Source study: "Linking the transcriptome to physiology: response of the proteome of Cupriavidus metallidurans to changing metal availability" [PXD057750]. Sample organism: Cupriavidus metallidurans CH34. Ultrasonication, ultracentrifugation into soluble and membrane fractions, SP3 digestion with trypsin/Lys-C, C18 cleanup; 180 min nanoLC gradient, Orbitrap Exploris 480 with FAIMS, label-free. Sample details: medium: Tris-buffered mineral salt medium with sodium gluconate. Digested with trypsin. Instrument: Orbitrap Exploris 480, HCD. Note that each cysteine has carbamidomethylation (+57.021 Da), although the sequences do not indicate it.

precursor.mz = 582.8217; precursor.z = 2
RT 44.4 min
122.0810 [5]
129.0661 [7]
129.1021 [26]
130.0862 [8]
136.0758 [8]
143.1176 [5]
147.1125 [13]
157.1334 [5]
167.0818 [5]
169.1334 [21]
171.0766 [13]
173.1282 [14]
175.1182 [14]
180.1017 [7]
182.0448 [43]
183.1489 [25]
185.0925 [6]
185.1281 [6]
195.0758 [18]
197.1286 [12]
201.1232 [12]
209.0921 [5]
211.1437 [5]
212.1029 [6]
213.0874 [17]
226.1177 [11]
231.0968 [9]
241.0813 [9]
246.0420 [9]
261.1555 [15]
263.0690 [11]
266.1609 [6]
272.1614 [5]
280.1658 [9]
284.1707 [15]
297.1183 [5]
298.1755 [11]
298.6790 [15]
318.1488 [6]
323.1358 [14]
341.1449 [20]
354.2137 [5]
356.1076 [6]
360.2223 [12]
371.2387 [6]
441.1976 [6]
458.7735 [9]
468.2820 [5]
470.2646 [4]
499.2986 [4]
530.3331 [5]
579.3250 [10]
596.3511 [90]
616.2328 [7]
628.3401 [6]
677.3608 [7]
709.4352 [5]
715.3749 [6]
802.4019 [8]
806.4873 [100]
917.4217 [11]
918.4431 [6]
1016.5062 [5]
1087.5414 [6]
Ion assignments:
| m/z | ion |
|---|---|
| 175.1182 | y1 |
| 213.0874 | b2-H2O |
| 226.1177 | int PGA |
| 231.0968 | b2 |
| 298.6790 | y6²⁺ |
| 341.1449 | b3-H2O |
| 354.2137 | y3-NH3 |
| 371.2387 | y3 |
| 499.2986 | y5 |
| 579.3250 | y6-NH3 |
| 596.3511 | y6 |
| 709.4352 | y7 |
| 806.4873 | y8 |
Putative peptide: ETQPIPGAPVR
Match confidence: confident
Modified residues: none; Molecular formula: C51H85N15O16; Monoisotopic mass: 1163.6299 Da; Mass error: -0.9 ppm; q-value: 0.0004; Protein match: Uncharacterized protein (Rmet_0454, Q1LR86); Location: 28-38; Organism: Cupriavidus metallidurans; Observed mass: 1163.629 Da